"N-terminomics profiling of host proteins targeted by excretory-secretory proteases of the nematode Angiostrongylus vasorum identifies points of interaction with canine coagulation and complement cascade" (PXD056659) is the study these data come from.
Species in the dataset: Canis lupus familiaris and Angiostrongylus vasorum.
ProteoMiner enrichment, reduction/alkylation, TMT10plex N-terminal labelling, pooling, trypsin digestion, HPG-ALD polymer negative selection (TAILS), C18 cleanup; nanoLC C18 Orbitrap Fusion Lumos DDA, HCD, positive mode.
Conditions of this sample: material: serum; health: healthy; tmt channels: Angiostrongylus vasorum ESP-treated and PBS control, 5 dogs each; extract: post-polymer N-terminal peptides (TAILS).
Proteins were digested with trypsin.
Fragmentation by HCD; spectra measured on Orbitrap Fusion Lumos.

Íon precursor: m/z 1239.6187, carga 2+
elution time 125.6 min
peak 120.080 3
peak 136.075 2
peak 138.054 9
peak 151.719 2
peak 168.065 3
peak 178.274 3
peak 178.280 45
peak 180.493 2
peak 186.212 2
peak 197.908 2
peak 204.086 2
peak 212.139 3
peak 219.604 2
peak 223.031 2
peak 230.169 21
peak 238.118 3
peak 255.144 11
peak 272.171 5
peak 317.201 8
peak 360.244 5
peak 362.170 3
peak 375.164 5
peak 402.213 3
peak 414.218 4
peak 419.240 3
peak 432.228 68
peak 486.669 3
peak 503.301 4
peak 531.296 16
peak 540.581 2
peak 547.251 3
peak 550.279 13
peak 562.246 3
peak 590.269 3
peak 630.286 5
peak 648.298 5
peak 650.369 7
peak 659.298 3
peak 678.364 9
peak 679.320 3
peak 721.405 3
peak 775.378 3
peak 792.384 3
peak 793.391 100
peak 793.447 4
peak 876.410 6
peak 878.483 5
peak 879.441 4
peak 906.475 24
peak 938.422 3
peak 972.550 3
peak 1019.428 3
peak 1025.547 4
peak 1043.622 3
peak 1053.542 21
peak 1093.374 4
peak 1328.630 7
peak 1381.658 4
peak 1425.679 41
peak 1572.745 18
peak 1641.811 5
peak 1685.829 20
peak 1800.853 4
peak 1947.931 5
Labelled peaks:
793.391,b5
432.228,b2
1425.679,y12
906.475,b6
1053.542,b7
230.169,intact tag
1685.829,y14
1572.745,y13
531.296,b3
550.279,y4
255.144,y2-NH3
678.364,b4
317.201,b1
650.369,a4
1328.630,y11
878.483,a6
1947.931,y16
648.298,internal-PGTYQT
272.171,y2
1800.853,y15
1025.547,a7
503.301,a3
414.218,b2-H2O
879.441,y7
679.320,y5
547.251,internal-PGTYQ
362.170,internal-DVF
419.240,y3
775.378,b5-H2O
120.080,imm. F
402.213,y3-NH3
136.075,imm. Y
Leading candidate: (+229.16)-SDVFDIFPGTYQTVEMFPR
P(correct): 0.99
Formula: C112[13C]4H169N24[15N]O33S
Monoisotopic mass: 2477.2140 Da
Error: +3.6 ppm
Backbone bonds with an ion: 13 of 18
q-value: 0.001
Precursor neutral mass: 2477.223 Da
Order not fixed by the main ion series: G9-Q12, T13-V14, P18-R19